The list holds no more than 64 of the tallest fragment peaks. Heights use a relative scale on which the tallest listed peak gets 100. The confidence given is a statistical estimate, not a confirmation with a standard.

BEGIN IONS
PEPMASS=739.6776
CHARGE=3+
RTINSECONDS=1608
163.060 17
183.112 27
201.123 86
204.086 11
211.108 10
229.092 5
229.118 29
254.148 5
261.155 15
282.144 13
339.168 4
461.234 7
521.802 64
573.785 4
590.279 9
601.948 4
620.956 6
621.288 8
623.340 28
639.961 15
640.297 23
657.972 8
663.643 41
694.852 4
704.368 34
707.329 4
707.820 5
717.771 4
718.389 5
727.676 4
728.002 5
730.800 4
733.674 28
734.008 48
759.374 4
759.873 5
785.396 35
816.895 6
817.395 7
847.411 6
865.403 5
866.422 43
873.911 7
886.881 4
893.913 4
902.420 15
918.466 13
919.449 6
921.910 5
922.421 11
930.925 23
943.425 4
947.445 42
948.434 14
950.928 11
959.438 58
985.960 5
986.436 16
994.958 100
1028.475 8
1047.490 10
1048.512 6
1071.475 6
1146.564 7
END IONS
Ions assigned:
a2+: 201.123
b2-H2O+: 211.108
int(GGN): 229.092
b2+: 229.118
y2+: 261.155
b3-H2O+: 282.144
b4-H2O+: 339.168
y4+: 461.234
y10++: 573.785
y5+: 590.279
y18+++: 639.961
y18+++ isotope: 640.297
y19+++: 663.643
y12++: 694.852
parent-H2O+++: 733.674
parent-NH3+++: 734.008
y13++: 759.374
y13++ isotope: 759.873
y14++: 816.895
y14++ isotope: 817.395
y7+: 847.411
y15-NH3++: 865.403
y15++: 873.911
y16-NH3++: 893.913
y16++: 902.420
y17-NH3++: 922.421
y17++: 930.925
y18-NH3++: 950.928
y18++: 959.438
y19-H2O++: 985.960
y19-NH3++: 986.436
y19++: 994.958
y9+: 1047.490
b11+: 1071.475
y10+: 1146.564
Rank 1: EVAGGGNDENKVEAEKEAENK
Estimated confidence: 99%
Other candidates: none in contention
Mods: none; Mass error: -3.8 ppm; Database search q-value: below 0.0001; Neutral mass: 2216.011 Da; Order taken from the database: E1-V2, N10-K11, E13-A14, E15-K16, A18-E19, N20-K21

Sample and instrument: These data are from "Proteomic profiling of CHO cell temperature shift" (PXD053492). Sample from Cricetulus griseus. Sample conditions: strain: CHO-K1 (monoclonal antibody producing); material: cells; medium: SFM-II; treatment: 37 °C (no shift). The digest was prepared with trypsin. Acquisition details: instrument Orbitrap Eclipse, fragmentation HCD.